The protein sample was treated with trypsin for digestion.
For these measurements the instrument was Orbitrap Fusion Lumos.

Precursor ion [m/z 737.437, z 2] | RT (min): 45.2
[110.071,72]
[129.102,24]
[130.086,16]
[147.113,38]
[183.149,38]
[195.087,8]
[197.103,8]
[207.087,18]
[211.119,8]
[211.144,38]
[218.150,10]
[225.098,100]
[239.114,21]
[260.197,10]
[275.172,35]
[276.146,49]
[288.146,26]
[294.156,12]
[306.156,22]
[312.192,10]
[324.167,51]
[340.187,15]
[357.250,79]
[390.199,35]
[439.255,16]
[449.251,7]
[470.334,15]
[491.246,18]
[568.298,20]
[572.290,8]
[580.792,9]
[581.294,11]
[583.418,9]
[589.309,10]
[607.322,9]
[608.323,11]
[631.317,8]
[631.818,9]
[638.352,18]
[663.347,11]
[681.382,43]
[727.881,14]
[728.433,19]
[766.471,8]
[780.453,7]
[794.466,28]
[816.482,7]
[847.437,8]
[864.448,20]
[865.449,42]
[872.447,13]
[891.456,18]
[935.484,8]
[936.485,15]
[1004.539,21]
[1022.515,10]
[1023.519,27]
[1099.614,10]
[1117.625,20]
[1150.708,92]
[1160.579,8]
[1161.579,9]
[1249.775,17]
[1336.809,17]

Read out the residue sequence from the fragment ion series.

The precursor is at m/z 737.437, its charge is 2+, and its neutral mass is 1472.859 Da.

y series (read from the C-terminus; start 19.018, water plus a proton):
y1 147.113: +128.095 = K
y2 260.197: +113.084 = L/I
y3 357.250: +97.053 = P
y4 470.334: +113.084 = L/I
y5 583.418: +113.084 = L/I
y ion 1150.708: +567.290 = a gap, not read here
y ion 1249.775: +99.067 = V
y ion 1336.809: +87.034 = S
Going from the last y ion to the whole peptide (MH+): 137.06 = H

b-ion series, N-terminus onward, starting at 1.007 (a proton):
b2 225.098: +224.091 = a gap (could be H + S, in either order)
b3 324.167: +99.069 = V
b ion 663.347: +339.180 = a gap, not read here
b ion 891.456: +228.109 = a gap (could be D + L/I, or E + V, or M + P, in either order)
b ion 1004.539: +113.083 = L/I
b ion 1117.625: +113.086 = L/I
Subtract the last b ion from the whole peptide (MH+, less water): 338.23 = a gap, not read here

Combined: HSV<339.180><228.109>LLPLK. These steps give only the mass of each gap. L stands for leucine or isoleucine, which have the same mass.

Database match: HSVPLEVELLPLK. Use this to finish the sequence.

339.180 Da is PLE, whose residues add up to 339.179.
228.109 Da is VE, whose residues add up to 228.111.
The peptide's calculated mass is 1472.860 Da.

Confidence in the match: 99%
Matched peaks: 147.113 -> y(1) | 260.197 -> y(2) | 357.250 -> y(3) | 470.334 -> y(4) | 583.418 -> y(5) | 1150.708 -> y(10) | 1249.775 -> y(11) | 1336.809 -> y(12) | 225.098 -> b(2) | 324.167 -> b(3) | 663.347 -> b(6) | 891.456 -> b(8) | 1004.539 -> b(9) | 1117.625 -> b(10) | 129.102 -> y(1)-H2O | 130.086 -> y(1)-NH3 | 207.087 -> b(2)-H2O | 306.156 -> b(3)-H2O | 1099.614 -> b(10)-H2O | 197.103 -> a(2) | 728.433 -> parent-H2O++ | 183.149 -> int PL-CO | 211.144 -> int PL | 340.187 -> int PLE | 439.255 -> int VPLE | 568.298 -> int PLEVE | 681.382 -> int PLEVEL | 110.071 -> H immonium